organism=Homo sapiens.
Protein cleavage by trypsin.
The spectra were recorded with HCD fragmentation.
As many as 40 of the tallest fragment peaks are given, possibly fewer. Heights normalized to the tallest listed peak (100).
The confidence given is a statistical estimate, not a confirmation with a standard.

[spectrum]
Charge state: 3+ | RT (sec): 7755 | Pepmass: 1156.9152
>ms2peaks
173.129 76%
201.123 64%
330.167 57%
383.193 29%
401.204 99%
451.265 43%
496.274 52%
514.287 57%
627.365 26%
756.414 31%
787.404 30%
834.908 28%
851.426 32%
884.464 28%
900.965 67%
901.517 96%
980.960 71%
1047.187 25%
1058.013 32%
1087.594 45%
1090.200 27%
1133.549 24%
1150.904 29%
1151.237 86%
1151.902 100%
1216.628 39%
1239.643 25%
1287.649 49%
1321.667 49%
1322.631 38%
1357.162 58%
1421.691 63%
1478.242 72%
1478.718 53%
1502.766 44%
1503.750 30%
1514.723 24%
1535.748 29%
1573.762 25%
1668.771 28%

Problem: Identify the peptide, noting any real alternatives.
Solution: SIEALLEAGQARDAQDVQASQAEADQQQTRLK
Estimated probability: 0.99

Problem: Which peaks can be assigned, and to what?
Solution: 401.204 (b_4); 901.517 (y_7); 1151.237 (precursor-NH3³⁺); 173.129 (a_2); 1478.242 (y_27²⁺); 900.965 (y_16²⁺); 201.123 (b_2); 1421.691 (y_26²⁺); 1357.162 (y_25²⁺); 514.287 (b_5); 330.167 (b_3); 496.274 (b_5-H2O); 1321.667 (y_24²⁺); 1287.649 (y_11); 1087.594 (y_9); 1502.766 (y_13); 451.265 (y_7²⁺); 1216.628 (y_10); 851.426 (y_15²⁺); 1058.013 (y_19²⁺); 756.414 (b_7); 787.404 (y_14²⁺); 383.193 (b_4-H2O); 1150.904 (precursor-H2O³⁺); 834.908 (b_16²⁺); 884.464 (b_9); 627.365 (b_6); 1573.762 (y_14)

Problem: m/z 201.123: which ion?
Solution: m/z 201.123 is assigned as b_2, that is, the first 2 residues (SI), charge 1+.

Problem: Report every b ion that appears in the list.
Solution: b2, b3, b4, b5, b6, b7, b9 and b16.

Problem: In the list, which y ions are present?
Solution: y7, y9, y10, y11, y13, y14, y15, y16, y19, y24, y25, y26 and y27.

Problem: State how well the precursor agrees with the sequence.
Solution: The error is -0.1 ppm relative to the theoretical m/z of 1156.9153.